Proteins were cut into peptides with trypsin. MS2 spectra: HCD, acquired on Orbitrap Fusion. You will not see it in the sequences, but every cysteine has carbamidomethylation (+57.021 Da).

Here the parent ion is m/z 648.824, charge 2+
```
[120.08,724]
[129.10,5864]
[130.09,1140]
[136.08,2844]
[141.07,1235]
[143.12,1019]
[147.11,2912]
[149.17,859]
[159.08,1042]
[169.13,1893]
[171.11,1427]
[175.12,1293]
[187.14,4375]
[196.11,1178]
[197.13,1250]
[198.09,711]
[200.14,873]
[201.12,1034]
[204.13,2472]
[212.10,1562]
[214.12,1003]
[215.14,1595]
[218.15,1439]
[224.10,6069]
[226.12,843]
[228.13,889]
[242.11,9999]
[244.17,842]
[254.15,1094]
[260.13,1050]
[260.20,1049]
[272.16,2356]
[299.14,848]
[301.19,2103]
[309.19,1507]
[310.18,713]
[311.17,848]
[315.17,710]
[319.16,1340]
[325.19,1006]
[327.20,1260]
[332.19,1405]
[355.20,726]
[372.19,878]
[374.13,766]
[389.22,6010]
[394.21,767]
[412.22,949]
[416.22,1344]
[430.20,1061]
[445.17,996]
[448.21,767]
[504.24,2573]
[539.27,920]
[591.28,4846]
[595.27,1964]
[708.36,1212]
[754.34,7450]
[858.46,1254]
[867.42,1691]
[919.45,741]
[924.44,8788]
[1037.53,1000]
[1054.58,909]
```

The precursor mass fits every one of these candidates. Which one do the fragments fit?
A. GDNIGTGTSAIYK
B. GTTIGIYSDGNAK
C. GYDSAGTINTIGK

Option: B; peptide: GTTIGIYSDGNAK. Match counts for b and y ions: 2 for A, 12 for B and 2 for C.

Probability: 99%
Labelled peaks: y1-H2O (129.10), y1-NH3 (130.09), immonium Y (136.08), b2-H2O (141.07), int. IG-CO (143.12), y1 (147.11), b2 (159.08), int. IG (171.11), int. TI-CO (187.14), int. TI-H2O (197.13), y2-H2O (200.14), y2-NH3 (201.12), int. TI (215.14), y2 (218.15), b3-H2O (242.11), int. TIG-H2O (254.15), b3 (260.13), int. TIG (272.16), y3-NH3 (315.17), y3 (332.19), b4-H2O (355.20), y4-NH3 (372.19), int. SDGN (374.13), y4 (389.22), b5-H2O (412.22), y5 (504.24), y6 (591.28), y7 (754.34), y8 (867.42), y9 (924.44), y10 (1037.53)
Likely also present: KNPVLTIDDGPK (2+), giving y2 (244.17), y3 (301.19), y4 (416.22), y8 (858.46), y10 (1054.58)